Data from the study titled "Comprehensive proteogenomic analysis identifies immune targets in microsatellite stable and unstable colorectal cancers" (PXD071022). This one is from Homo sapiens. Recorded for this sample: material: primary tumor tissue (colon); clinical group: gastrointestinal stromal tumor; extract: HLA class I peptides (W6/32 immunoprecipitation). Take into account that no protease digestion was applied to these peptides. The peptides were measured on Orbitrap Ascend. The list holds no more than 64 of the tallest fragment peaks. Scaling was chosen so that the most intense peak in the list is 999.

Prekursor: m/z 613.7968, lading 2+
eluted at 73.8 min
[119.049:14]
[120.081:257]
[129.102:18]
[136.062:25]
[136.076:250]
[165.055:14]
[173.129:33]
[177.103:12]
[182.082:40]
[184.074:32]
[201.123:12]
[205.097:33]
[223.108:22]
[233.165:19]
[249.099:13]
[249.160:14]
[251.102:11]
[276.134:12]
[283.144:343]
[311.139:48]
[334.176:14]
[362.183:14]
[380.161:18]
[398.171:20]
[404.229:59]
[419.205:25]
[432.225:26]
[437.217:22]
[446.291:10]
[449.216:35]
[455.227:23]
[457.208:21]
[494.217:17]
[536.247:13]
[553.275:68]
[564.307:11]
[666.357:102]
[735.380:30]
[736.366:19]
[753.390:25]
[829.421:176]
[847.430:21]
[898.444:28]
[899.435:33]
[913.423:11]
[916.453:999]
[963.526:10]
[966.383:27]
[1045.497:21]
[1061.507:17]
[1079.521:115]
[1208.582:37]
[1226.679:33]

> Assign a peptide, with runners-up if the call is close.
FYSYIRTNY (high)

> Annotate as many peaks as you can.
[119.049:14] unassigned
[120.081:257] F immonium
[129.102:18] unassigned
[136.062:25] unassigned
[136.076:250] Y immonium
[165.055:14] unassigned
[173.129:33] unassigned
[177.103:12] unassigned
[182.082:40] y1
[184.074:32] unassigned
[201.123:12] unassigned
[205.097:33] unassigned
[223.108:22] internal YS-CO
[233.165:19] unassigned
[249.099:13] unassigned
[249.160:14] unassigned
[251.102:11] internal YS
[276.134:12] unassigned
[283.144:343] a2
[311.139:48] b2
[334.176:14] unassigned
[362.183:14] unassigned
[380.161:18] b3-H2O
[398.171:20] b3
[404.229:59] unassigned
[419.205:25] unassigned
[432.225:26] unassigned
[437.217:22] unassigned
[446.291:10] unassigned
[449.216:35] unassigned
[455.227:23] unassigned
[457.208:21] unassigned
[494.217:17] unassigned
[536.247:13] y4-NH3
[553.275:68] y4
[564.307:11] unassigned
[666.357:102] y5
[735.380:30] unassigned
[736.366:19] unassigned
[753.390:25] unassigned
[829.421:176] y6
[847.430:21] unassigned
[898.444:28] y7-H2O
[899.435:33] y7-NH3
[913.423:11] unassigned
[916.453:999] y7
[963.526:10] unassigned
[966.383:27] unassigned
[1045.497:21] unassigned
[1061.507:17] y8-H2O
[1079.521:115] y8
[1208.582:37] unassigned
[1226.679:33] unassigned

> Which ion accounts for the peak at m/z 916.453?
The signal at m/z 916.453 is annotated y7: the last 7 residues (SYIRTNY), charge 1+.

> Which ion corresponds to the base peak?
The ion y7 accounts for m/z 916.453: the last 7 residues (SYIRTNY), charge 1+.